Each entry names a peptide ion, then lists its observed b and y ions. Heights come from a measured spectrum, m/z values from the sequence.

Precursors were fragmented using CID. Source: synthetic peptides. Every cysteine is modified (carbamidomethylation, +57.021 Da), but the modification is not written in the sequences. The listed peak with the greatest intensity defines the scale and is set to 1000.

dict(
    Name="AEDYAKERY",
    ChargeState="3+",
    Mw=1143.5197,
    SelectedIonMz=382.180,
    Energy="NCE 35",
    peaks=[(550.214, 150, "b5"), (537.249, 680, "y8++"), (482.230, 60, "b8++"), (472.727, 1000, "y7++"), (467.225, 30, "y3"), (415.214, 180, "y6++"), (339.658, 20, "b6++"), (338.182, 20, "y2"), (333.682, 60, "y5++"), (316.114, 30, "b3"), (298.164, 30, "y4++"), (201.087, 160, "b2"), (182.081, 60, "y1")]
)

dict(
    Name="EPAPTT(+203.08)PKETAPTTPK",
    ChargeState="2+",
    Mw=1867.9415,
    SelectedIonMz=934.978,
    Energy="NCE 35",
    peaks=[(1625.791, 40, "b14"), (1571.816, 30, "y13"), (1423.695, 60, "b12"), (1373.716, 60, "y11"), (1326.642, 60, "b11"), (1255.605, 10, "b10"), (1154.558, 50, "b9"), (1069.589, 320, "y10"), (1025.515, 30, "b8"), (897.420, 40, "b7"), (870.457, 590, "y15++"), (861.925, 20, "b15++"), (844.441, 50, "y8"), (821.930, 320, "y14++"), (813.399, 50, "b14++"), (800.367, 270, "b6"), (786.412, 1000, "y13++"), (715.398, 180, "y7"), (712.351, 10, "b12++"), (687.362, 110, "y11++"), (628.306, 20, "b10++"), (614.351, 60, "y6"), (543.314, 220, "y5"), (513.261, 80, "b8++"), (496.240, 10, "b5"), (446.261, 40, "y4"), (422.724, 10, "y8++"), (395.193, 10, "b4"), (345.213, 30, "y3"), (298.140, 10, "b3")]
)

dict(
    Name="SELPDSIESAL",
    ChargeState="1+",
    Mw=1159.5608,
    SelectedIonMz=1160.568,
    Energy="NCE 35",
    peaks=[(1029.474, 1000, "b10"), (958.436, 210, "b9"), (944.494, 310, "y9"), (871.404, 220, "b8"), (831.409, 610, "y8"), (742.362, 200, "b7"), (629.278, 90, "b6"), (619.330, 50, "y6"), (542.246, 240, "b5")]
)

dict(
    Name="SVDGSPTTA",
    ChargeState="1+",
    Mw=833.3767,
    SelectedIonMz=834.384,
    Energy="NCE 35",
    peaks=[(745.336, 200, "b8"), (648.284, 200, "y7"), (644.289, 100, "b7"), (543.241, 10, "b6"), (533.257, 50, "y6"), (476.235, 40, "y5"), (446.188, 30, "b5"), (389.203, 1000, "y4"), (292.150, 10, "y3")]
)

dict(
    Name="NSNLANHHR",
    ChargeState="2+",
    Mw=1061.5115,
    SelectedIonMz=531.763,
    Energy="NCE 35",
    peaks=[(888.407, 400, "b8"), (861.444, 200, "y7"), (751.348, 467, "b7"), (747.401, 400, "y6"), (634.317, 1000, "y5"), (563.280, 467, "y4"), (500.246, 200, "b5"), (474.742, 400, "y8++"), (449.237, 400, "y3"), (444.707, 133, "b8++"), (431.226, 467, "y7++"), (429.209, 400, "b4"), (374.204, 133, "y6++"), (317.662, 67, "y5++"), (316.125, 200, "b3"), (312.178, 600, "y2"), (202.082, 267, "b2"), (175.119, 267, "y1")]
)